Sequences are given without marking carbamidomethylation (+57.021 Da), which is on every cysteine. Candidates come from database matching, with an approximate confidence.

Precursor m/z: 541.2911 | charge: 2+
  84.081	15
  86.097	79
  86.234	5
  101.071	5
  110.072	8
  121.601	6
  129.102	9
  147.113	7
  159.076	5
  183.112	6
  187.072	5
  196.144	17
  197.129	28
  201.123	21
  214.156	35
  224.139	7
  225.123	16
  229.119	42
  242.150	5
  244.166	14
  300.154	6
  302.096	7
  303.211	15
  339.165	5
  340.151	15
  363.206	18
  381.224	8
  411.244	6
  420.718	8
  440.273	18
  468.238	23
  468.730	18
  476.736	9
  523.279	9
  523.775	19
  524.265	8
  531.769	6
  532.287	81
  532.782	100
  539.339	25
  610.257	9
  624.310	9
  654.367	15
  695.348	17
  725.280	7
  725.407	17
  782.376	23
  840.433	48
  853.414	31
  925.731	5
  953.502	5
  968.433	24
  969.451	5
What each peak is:
  84.08 immonium K-17
  86.10 immonium L/I
  101.07 a1
  110.07 immonium H
  129.10 y1-18
  147.11 y1
  159.08 int DA-28
  187.07 int DA
  201.12 int LD-28
  214.16 a2
  224.14 b2-18
  225.12 b2-17
  229.12 int LD
  242.15 b2
  300.15 int LDA
  302.10 int DAD
  303.21 y2
  339.17 b3-18
  340.15 b3-17
  363.21 y6(2+)
  420.72 y7(2+)
  440.27 y3
  468.24 b8(2+)
  532.29 p-18(2+)
  532.78 p-17(2+)
  539.34 y4
  654.37 y5
  725.41 y6
  840.43 y7
ID: QLDADVHRK (0.99)
Error: +0.0 ppm
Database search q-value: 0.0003
Neutral mass: 1080.568 Da
Residues the ladder does not order: Q1-L2

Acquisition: The proteins were cleaved with trypsin. Recorded on Q Exactive HF.